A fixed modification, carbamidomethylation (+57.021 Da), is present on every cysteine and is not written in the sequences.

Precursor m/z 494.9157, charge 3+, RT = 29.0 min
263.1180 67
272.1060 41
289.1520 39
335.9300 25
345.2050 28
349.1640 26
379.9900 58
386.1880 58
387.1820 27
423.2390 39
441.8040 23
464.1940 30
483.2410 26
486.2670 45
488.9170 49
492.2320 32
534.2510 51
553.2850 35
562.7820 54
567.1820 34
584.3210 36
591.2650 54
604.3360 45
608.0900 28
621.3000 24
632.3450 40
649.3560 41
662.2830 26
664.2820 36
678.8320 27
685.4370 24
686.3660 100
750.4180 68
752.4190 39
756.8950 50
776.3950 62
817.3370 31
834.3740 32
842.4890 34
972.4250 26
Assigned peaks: 649.36: y5, 750.42: y6 +T, 662.28: b5, 834.37: b7 +AT, 632.35: y5-NH3, 817.34: b7-NH3, 488.92: parent-H2O(3+)
Interpretation: NRDFEATQFNLK
Assignment confidence: good, 90%
Modified residues: none | Elemental formula: C65H99N19O21 | Mass error: -0.7 ppm | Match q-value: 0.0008 | Protein: TonB-dependent receptor (Fjoh_0545, A5FMJ2) | Organism: Flavobacterium johnsoniae | Observed mass: 1481.725 Da | Residues whose order the peaks leave open: N1-E5, Q8-K12

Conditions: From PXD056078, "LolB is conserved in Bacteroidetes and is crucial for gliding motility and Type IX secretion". Species sampled: Flavobacterium johnsoniae. Enzyme used for proteolysis: trypsin. Data were collected on timsTOF Pro.